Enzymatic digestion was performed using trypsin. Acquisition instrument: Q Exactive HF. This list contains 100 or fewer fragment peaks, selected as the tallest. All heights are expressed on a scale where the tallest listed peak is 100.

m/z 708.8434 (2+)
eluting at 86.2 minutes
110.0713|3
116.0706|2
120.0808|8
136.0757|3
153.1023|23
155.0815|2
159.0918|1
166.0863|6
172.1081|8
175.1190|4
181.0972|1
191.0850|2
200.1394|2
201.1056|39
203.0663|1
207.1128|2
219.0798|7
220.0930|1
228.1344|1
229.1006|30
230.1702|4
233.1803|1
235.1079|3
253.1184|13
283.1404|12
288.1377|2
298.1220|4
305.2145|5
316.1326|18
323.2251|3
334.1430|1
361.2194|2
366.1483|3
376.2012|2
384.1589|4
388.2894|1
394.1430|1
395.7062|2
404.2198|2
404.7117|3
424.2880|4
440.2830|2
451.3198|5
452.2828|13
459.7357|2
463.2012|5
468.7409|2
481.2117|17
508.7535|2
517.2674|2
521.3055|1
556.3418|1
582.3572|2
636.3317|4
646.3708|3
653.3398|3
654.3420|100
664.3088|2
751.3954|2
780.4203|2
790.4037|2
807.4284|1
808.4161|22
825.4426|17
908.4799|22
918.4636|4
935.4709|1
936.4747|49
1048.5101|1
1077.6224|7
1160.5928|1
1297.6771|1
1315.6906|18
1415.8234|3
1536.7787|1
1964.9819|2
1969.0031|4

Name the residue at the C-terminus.
Phenylalanine [F].

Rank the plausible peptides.
(tmtpro)-FSDPGQPMSF
ID confidence: confident, 99%
Close rivals: n/a

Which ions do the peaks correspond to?
120.0808 -> Imm-F, 155.0815 -> PG internal, 166.0863 -> y1, 191.0850 -> MS-CO internal, 201.1056 -> PM-CO internal, 203.0663 -> SD internal, 219.0798 -> MS internal, 229.1006 -> PM internal, 235.1079 -> y2-H2O, 253.1184 -> y2, 283.1404 -> PGQ internal, 298.1220 -> PMS-H2O internal, 305.2145 -> tag ion, 316.1326 -> PMS internal, 366.1483 -> y3-H2O, 384.1589 -> y3, 424.2880 -> a1, 452.2828 -> b1, 463.2012 -> y4-H2O, 481.2117 -> y4, 521.3055 -> b2-H2O, 636.3317 -> b3-H2O, 654.3420 -> b3, 751.3954 -> b4, 780.4203 -> a5, 790.4037 -> b5-H2O, 808.4161 -> b5, 908.4799 -> a6, 918.4636 -> b6-H2O, 936.4747 -> b6

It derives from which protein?
Nucleosome assembly protein 1-like 4 (Nap1l4, Q5U2Z3), residues 195 to 204.